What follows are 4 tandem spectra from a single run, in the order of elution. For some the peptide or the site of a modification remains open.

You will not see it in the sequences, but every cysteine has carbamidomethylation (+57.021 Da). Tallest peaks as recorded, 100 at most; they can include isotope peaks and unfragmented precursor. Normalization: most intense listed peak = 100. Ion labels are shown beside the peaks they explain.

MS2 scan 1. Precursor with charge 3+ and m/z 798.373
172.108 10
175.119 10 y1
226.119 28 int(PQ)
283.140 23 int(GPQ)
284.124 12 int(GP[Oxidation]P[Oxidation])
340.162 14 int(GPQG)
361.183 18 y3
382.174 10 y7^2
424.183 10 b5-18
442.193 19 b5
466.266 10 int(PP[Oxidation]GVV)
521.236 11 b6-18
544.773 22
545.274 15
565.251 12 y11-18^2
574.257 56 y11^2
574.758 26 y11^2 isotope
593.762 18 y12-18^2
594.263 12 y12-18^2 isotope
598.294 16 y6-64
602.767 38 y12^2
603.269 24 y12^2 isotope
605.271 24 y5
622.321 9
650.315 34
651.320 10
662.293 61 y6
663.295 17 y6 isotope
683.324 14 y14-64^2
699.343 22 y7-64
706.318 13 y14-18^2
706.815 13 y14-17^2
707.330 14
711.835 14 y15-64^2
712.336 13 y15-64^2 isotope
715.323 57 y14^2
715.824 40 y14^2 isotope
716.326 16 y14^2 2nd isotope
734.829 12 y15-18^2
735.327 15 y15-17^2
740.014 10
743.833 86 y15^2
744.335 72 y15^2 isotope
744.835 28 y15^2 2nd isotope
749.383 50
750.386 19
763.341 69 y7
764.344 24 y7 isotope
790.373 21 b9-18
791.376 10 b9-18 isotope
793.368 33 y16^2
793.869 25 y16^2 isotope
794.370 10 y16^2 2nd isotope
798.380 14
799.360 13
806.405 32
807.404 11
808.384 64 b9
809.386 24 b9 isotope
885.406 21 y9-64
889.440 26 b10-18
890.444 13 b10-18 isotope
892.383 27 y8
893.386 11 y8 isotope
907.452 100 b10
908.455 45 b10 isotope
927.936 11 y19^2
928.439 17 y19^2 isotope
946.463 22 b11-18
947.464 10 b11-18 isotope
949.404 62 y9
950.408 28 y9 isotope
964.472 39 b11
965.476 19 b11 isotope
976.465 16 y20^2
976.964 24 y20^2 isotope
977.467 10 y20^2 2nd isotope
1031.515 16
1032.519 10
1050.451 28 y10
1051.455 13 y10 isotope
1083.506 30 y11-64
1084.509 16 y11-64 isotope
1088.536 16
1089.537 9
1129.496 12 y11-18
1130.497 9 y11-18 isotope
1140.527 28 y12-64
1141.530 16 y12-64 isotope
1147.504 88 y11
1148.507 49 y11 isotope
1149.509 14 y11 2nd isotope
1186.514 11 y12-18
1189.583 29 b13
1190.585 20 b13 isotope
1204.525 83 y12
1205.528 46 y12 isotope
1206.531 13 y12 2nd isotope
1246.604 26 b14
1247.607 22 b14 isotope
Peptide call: TGP[Oxidation]P[Oxidation]GPP[Oxidation]GVVGPQGPTGETGPM[Oxidation]GER, 0.45; or TGP[Oxidation]P[Oxidation]GPP[Oxidation]GVVGPQGPTGETGP[Oxidation]MGER, 0.20
Positional isomers that this scan does not fully resolve.

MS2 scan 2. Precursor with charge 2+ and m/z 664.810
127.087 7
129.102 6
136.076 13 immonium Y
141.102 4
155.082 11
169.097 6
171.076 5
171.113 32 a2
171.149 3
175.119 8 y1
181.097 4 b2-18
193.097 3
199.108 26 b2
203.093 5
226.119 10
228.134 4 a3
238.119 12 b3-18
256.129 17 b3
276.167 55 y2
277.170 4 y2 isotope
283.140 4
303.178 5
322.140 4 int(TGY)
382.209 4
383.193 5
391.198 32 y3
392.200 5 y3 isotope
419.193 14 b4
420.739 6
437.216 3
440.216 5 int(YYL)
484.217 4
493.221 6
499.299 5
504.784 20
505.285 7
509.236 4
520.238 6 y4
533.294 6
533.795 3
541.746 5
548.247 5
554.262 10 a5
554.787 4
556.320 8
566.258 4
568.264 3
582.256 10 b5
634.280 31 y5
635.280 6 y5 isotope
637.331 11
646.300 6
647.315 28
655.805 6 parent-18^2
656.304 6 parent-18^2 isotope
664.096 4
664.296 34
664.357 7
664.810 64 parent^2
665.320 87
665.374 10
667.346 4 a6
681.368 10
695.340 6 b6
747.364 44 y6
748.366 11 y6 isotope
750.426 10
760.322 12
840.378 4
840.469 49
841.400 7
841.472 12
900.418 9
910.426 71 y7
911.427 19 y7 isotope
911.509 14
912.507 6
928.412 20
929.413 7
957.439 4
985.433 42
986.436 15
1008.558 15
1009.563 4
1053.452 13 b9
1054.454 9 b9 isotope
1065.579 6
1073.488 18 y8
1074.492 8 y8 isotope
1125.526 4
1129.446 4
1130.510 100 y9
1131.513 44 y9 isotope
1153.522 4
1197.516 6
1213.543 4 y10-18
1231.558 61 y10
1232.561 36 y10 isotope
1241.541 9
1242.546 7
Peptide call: PTGYYLNEDTR, 0.99
Modified residues: none | Chemical formula: C58H85N15O21 | Theoretical neutral mass: 1327.6044 Da

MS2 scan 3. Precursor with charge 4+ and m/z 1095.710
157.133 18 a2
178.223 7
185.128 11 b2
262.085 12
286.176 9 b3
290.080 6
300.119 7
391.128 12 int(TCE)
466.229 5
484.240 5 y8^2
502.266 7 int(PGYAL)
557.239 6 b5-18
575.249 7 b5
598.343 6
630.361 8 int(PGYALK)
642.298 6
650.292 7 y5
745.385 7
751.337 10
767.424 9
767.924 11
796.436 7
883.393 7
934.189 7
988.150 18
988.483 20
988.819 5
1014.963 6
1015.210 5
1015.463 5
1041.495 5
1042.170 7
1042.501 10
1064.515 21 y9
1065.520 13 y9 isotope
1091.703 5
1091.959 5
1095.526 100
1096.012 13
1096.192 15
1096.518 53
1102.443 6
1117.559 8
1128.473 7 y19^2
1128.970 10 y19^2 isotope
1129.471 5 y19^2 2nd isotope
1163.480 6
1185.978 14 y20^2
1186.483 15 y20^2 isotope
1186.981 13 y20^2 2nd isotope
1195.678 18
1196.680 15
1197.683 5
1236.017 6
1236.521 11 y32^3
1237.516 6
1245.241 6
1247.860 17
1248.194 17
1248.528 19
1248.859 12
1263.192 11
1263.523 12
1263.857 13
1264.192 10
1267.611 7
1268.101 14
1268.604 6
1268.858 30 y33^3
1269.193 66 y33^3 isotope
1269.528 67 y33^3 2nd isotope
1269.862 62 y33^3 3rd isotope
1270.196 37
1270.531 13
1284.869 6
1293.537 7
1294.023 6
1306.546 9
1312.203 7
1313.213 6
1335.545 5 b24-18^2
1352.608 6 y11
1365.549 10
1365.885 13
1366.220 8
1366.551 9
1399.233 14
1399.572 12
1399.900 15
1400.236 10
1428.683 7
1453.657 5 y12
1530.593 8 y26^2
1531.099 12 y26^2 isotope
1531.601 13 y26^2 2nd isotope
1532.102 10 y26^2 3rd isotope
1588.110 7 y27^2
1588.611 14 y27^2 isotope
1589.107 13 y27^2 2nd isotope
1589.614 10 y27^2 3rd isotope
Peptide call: ALTCEPGYALKDGECEDVDECAM[Oxidation]GTHTCQPGFLCQNTK picked at isotope +1, 0.98
Modified residues: oxidation on M23 | Chemical formula: C178H276N50O67S6 | Theoretical neutral mass: 4377.8051 Da

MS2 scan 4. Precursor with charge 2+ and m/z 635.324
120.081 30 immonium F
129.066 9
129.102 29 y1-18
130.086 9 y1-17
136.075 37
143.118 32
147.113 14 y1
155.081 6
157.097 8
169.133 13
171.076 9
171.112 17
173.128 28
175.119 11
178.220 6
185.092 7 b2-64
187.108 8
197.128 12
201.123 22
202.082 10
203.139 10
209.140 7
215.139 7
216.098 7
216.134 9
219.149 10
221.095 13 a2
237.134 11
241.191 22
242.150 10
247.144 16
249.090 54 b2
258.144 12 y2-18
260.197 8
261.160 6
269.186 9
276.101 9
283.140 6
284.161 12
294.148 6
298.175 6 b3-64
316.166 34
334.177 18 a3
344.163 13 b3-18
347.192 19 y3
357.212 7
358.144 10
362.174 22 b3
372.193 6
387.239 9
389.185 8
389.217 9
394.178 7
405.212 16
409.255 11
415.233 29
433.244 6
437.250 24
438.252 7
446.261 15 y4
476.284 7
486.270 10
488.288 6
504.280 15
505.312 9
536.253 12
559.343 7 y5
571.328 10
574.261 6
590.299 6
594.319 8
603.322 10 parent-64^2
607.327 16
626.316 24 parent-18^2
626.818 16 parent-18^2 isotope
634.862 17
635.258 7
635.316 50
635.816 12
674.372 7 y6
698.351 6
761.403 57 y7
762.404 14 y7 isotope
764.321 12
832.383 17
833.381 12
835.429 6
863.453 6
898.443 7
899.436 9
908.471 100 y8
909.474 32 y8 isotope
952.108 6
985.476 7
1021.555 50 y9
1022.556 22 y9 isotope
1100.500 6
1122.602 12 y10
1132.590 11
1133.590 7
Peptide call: M[Oxidation]TLFSDLVAEK, 0.99
Modified residues: oxidation on M1 | Chemical formula: C56H92N12O19S | Theoretical neutral mass: 1268.6322 Da

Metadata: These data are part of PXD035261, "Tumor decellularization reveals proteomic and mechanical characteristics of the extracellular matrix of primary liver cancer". Sample: Homo sapiens. enzyme=trypsin. Fragment spectra were generated by HCD and measured on Orbitrap Fusion Lumos.